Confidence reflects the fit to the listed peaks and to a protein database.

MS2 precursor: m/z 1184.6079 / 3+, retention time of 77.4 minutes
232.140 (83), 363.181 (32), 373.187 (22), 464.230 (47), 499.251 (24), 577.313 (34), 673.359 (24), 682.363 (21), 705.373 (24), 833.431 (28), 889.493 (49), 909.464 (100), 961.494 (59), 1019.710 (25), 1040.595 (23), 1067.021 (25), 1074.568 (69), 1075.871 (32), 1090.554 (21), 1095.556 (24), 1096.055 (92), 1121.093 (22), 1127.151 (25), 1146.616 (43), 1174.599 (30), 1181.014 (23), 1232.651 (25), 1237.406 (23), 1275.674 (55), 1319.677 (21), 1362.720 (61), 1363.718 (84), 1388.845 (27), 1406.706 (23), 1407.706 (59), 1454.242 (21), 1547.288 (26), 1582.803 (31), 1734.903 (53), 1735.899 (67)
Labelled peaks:
- y(2), 232.14
- y(3), 363.18
- internal PGFA, 373.19
- y(4), 464.23
- internal PSGGLS, 499.25
- y(5), 577.31
- b(14)-NH3++, 673.36
- y(6), 705.37
- y(7), 833.43
- b(9), 889.49
- y(18)++, 909.46
- y(8), 961.49
- y(9), 1074.57
- y(22)++, 1095.56
- y(24)++, 1174.60
- y(11), 1232.65
- b(13), 1275.67
- y(12), 1319.68
- b(14), 1362.72
- b(14) 13C, 1363.72
- y(13), 1406.71
- b(18), 1734.90
- b(18) 13C, 1735.90
Matches:
#1 GALFASVSRPAFASPGFAPSGGLSSSALQQQLTMGR | 0.90
Chemical formula: C156H247N45O48S; Theoretical neutral mass: 3550.7991 Da; Explained intensity: 66%; Cleavages seen: 16 of 35; Taxon: Toxoplasma gondii; Observed mass: 3550.802 Da

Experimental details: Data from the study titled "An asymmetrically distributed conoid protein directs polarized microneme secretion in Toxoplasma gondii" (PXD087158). The biological material was derived from Toxoplasma gondii ME49. Proximity-labelling proteomics in Toxoplasma gondii to map protein neighbourhoods of the inner conoid. CF5-TurboID samples were compared with cytosolic TurboID controls, and N- and C-terminal ICAT TurboID fusions were compared with matching controls, with two to three biological replicates each. Recorded for this sample: extract: streptavidin enrichment of biotinylated proteins, in-gel tryptic digest. Proteins were subjected to digestion with trypsin.